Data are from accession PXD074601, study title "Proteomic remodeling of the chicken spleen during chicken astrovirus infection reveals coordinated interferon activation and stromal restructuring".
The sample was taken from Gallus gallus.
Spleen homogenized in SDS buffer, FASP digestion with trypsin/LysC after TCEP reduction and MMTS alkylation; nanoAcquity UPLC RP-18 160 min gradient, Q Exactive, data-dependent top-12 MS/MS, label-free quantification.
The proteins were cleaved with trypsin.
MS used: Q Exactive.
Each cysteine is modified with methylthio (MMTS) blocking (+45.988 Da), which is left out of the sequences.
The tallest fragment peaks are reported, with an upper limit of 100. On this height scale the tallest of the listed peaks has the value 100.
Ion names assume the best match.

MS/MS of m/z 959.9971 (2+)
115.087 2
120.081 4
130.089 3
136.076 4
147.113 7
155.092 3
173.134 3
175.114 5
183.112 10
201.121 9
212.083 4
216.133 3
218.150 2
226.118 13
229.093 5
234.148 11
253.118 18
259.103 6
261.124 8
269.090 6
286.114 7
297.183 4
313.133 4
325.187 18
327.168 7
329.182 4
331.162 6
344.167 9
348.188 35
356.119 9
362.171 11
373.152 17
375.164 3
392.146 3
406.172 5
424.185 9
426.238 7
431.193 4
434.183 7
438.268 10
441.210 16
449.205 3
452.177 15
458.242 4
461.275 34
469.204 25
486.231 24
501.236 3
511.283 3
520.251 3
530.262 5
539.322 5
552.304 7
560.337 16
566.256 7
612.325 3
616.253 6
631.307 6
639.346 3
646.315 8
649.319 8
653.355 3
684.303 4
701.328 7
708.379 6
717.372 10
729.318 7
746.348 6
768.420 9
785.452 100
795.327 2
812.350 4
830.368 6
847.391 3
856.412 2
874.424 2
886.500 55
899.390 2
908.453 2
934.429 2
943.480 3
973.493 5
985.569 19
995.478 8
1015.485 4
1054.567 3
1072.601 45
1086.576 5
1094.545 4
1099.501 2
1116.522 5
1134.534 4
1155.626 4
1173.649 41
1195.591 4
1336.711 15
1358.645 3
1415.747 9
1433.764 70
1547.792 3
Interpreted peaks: Y immonium = 136.08, y1+ = 147.11, b2-H2O+ = 183.11, b2+ = 201.12, y2-H2O+ = 216.13, internal PQ = 226.12, internal NN = 229.09, internal SGN = 259.10, internal PY = 261.12, internal GNN = 286.11, internal PQV = 325.19, internal TPQ = 327.17, y3-NH3+ = 331.16, y3+ = 348.19, internal PYT = 362.17, internal NPY = 375.16, internal VTPQ = 426.24, internal PQVI = 438.27, internal PYTS = 449.21, y4+ = 461.28, b5-NH3+ = 469.20, b5+ = 486.23, y5+ = 560.34, b6-NH3+ = 566.26, internal PQVINS = 639.35, internal PYTSVT = 649.32, y13-H2O++ = 708.38, b7-NH3+ = 729.32, b7+ = 746.35, y7-NH3+ = 768.42, y7+ = 785.45, b8-NH3+ = 830.37, b8+ = 847.39, y8+ = 886.50, b9+ = 934.43, y9+ = 985.57, b10-H2O+ = 1015.49, y10+ = 1072.60, b11-H2O+ = 1116.52, b11+ = 1134.53, y11+ = 1173.65, y12+ = 1336.71, y13-H2O+ = 1415.75, y13+ = 1433.76
Assignment: LSGNNPYTSVTPQVINSK
Posterior probability: 99%
Chemical formula: C83H135N23O29
Explained intensity: 70%
Bond coverage: 12 of 17
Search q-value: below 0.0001
Protein's organism: Gallus gallus
Stretches of unproven order: L1-S2, G3-N5, P12-Q13, N16-S17